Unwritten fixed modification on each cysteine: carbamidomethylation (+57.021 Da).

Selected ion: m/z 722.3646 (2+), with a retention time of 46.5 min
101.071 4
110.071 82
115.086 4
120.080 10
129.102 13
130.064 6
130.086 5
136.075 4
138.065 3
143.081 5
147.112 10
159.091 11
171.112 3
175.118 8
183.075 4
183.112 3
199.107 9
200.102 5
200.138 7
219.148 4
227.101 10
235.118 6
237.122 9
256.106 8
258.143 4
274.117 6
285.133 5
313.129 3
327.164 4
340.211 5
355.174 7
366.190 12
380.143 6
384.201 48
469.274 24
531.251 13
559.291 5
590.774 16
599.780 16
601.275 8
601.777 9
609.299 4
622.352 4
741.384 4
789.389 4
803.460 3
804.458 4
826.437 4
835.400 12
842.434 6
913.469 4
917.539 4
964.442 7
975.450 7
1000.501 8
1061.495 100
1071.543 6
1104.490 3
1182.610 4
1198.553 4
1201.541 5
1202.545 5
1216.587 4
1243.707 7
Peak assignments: y1 147.11 | y4 469.27 | y7 741.38 | y8 842.43 | y9 913.47 | y10 1000.50 | y11 1071.54 | b2 274.12 | b5 531.25 | b10 975.45 | y1-H2O 129.10 | y1-NH3 130.09 | y2-NH3 258.14 | b2-H2O 256.11 | b3-H2O 355.17 | immonium Q 101.07 | immonium W 159.09
Candidates, best first: {"WSVASATASNPPQK": "99%"}
Mass error: -0.5 ppm
Matched intensity: 22%
Cleavages seen: 8 of 13

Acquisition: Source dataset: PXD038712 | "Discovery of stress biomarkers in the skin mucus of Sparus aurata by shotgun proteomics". The sample was prepared from Sparus aurata. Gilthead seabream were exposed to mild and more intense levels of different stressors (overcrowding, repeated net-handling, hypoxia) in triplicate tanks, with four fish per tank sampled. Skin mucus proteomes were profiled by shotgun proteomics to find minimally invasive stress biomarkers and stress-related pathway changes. Experimental condition: material: skin mucus; treatment: hypoxia. Digestion was done with trypsin. Data were collected on Q Exactive.